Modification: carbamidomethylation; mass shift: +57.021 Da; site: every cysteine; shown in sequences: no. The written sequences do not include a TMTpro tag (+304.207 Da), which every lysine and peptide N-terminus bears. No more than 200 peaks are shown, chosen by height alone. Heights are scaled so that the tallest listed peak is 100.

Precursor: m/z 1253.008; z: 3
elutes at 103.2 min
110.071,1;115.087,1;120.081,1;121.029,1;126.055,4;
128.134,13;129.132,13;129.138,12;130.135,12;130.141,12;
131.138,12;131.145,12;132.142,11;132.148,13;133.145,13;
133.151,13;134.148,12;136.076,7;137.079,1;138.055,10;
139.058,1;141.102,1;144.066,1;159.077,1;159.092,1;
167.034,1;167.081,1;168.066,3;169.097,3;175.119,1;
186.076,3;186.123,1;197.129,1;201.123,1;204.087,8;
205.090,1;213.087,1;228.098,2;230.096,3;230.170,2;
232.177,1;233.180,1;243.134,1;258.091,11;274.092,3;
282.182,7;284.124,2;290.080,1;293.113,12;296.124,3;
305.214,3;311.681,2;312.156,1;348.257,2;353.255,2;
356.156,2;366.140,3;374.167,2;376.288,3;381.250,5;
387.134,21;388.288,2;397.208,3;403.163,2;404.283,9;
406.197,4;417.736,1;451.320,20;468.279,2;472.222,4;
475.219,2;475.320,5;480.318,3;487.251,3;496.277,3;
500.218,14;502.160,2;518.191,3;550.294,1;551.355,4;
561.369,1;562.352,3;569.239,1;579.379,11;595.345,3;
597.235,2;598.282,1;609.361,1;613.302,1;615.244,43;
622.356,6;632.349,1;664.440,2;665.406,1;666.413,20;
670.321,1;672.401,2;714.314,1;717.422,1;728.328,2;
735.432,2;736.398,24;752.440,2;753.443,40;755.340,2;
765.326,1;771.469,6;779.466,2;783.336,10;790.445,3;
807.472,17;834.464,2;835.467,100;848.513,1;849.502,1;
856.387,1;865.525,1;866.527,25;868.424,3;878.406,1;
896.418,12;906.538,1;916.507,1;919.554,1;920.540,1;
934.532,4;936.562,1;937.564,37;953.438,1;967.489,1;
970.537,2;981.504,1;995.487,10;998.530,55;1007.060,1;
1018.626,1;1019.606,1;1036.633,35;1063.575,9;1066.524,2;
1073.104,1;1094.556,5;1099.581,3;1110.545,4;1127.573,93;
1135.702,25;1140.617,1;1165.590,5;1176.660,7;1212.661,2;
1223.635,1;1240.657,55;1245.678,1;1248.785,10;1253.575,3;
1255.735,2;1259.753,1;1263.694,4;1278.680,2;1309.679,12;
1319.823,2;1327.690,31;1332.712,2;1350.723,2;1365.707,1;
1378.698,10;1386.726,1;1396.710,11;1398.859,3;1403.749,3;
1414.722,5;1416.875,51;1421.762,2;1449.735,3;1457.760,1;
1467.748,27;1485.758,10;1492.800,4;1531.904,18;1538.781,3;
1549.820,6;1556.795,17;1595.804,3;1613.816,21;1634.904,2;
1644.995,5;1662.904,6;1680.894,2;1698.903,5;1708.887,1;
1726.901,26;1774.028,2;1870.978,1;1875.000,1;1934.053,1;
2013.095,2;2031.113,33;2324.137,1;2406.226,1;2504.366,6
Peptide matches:
* VAM[Oxidation]NVYELSSAAGLPCEIDPALVVALSSQK | 99%
Modifications: oxidation on M3 | Chemical formula: C153[13C]14H276N36[15N]4O52S2 | Share of listed intensity explained: 86% | Protein: Nck-associated protein 1 (Nckap1, P55161) | Position in protein: 954-983 | Species: Rattus norvegicus | Observed mass: 3756.002 Da | Order not fixed by the main ion series: none
Annotation: reporter ion at 128.134, reporter ion at 129.132, reporter ion at 129.138, reporter ion at 130.135, reporter ion at 130.141, reporter ion at 131.138, reporter ion at 131.145, reporter ion at 132.142, reporter ion at 132.148, reporter ion at 133.145, reporter ion at 133.151, reporter ion at 134.148, Imm-Y at 136.076, Imm-Y isotope at 137.079, internal-PA-CO at 141.102, internal-SA at 159.077, internal-PA at 169.097, internal-LS at 201.123, internal-DP at 213.087, internal-PC-CO at 230.096, internal-EL at 243.134, internal-PC at 258.091, internal-PAL at 282.182, internal-DPA at 284.124, internal-CE at 290.080, internal-YE at 293.113, intact tag at 305.214, a1 at 376.288, internal-PALV at 381.250, internal-PCE at 387.134, internal-IDPA at 397.208, internal-CEI at 403.163, b1 at 404.283, internal-YEL at 406.197, y1 at 451.320, b2 at 475.320, internal-PALVV at 480.318, internal-LPCE at 500.218, internal-CEID at 518.191, internal-PALVVA at 551.355, y2-H2O at 561.369, y2-NH3 at 562.352, y2 at 579.379, internal-PCEID at 615.244, b3 at 622.356, y3 at 666.413, b4-CH4SO at 672.401, y4-H2O at 735.432, b4 at 736.398, y4 at 753.443, b5-CH4SO at 771.469, a5 at 807.472, b5 at 835.467, y5-H2O at 848.513, y5-NH3 at 849.502, y5 at 866.527, y6-H2O at 919.554, y6-NH3 at 920.540, b6-CH4SO at 934.532, y6 at 937.564, a6 at 970.537, b6-NH3 at 981.504, b6 at 998.530, y16-H2O 2+ at 1007.060, y7-H2O at 1018.626, y7-NH3 at 1019.606, y7 at 1036.633, b7-CH4SO at 1063.575, a7 at 1099.581, b7-NH3 at 1110.545, b7 at 1127.573, y8 at 1135.702, b8-CH4SO at 1176.660, a8 at 1212.661, b8-NH3 at 1223.635, b8 at 1240.657, y9 at 1248.785, b9-CH4SO at 1263.694, b9-H2O at 1309.679, y10 at 1319.823, b9 at 1327.690, b10-CH4SO at 1350.723, a10 at 1386.726, b10-H2O at 1396.710, y11-H2O at 1398.859, b10 at 1414.722, y11 at 1416.875, b11-CH4SO at 1421.762, a11 at 1457.760, b11-H2O at 1467.748, b11 at 1485.758, b12-CH4SO at 1492.800, y12 at 1531.904, b12-H2O at 1538.781, b13-CH4SO at 1549.820, b12 at 1556.795, b13-H2O at 1595.804, b13 at 1613.816, y13 at 1644.995, b14-CH4SO at 1662.904, a14 at 1698.903, b14-H2O at 1708.887, b14 at 1726.901, y14 at 1774.028, y15 at 1934.053, y16-H2O at 2013.095, y16 at 2031.113

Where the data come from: The biological material was derived from Rattus norvegicus. Recorded for this sample: material: hippocampus; time: aged (70 weeks old at start); tmt mix: ethanol gavage and water gavage rats; fraction: 9. Digestion of the proteins employed trypsin. Spectra were acquired on Q Exactive HF.